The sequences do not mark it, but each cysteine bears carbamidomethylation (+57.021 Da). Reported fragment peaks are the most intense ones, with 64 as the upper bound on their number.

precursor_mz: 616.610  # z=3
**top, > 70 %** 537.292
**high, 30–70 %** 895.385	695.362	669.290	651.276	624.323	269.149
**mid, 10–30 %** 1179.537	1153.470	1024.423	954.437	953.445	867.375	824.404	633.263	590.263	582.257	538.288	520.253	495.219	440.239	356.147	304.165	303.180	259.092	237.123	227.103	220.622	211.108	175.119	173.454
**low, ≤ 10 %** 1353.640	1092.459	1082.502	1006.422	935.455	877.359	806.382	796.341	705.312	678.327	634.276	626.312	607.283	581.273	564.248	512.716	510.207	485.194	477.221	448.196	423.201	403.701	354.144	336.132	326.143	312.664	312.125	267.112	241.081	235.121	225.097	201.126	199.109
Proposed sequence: [+42.0106]-VSEHSSPEEEASPHQR
Conf.: good, 90%
Alternative assignments: none close
Modifications: acetylation on the N-terminus; Molecular formula: C75H114N24O31; Monoisotopic mass: 1846.8082 Da; Bonds covered: 12 of 15; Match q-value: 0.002; Source protein: Protein phosphatase 1 regulatory subunit 1B (Ppp1r1b, Q60829); Location: 41-56; Organism: Mus musculus; Neutral mass: 1846.808 Da; Order not fixed by the main ion series: V1-H4
Labelled peaks:
175.119 → y1
199.109 → int(PE-CO)
201.126 → a2
211.108 → b2-H2O
220.622 → y3(2+)
225.097 → int(HS)
227.103 → int(PE)
235.121 → int(PH)
241.081 → int(EE-H2O)
259.092 → int(EE)
267.112 → int(EH)
269.149 → y4(2+)
303.180 → y2
312.664 → y5(2+)
326.143 → b6-H2O(2+)
336.132 → int(SEH-H2O)
354.144 → int(SEH)
356.147 → int(PEE)
403.701 → y7-H2O(2+)
440.239 → y3
448.196 → b8(2+)
477.221 → y8(2+)
495.219 → b4
512.716 → b9(2+)
537.292 → y4
564.248 → b5-H2O
581.273 → y10-H2O(2+)
582.257 → b5
590.263 → y10(2+)
624.323 → y5
651.276 → b6-H2O
669.290 → b6
678.327 → y6-NH3
695.362 → y6
806.382 → y7-H2O
824.404 → y7
877.359 → b8-H2O
895.385 → b8
953.445 → y8
1006.422 → b9-H2O
1024.423 → b9
1082.502 → y9
1153.470 → b10
1179.537 → y10

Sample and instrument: Organism of origin: Mus musculus. The sample: material: cerebral cortex; treatment: naive (no nerve injury); fraction: 5. Protein cleavage by trypsin. Spectra from Orbitrap Fusion, fragmentation method HCD.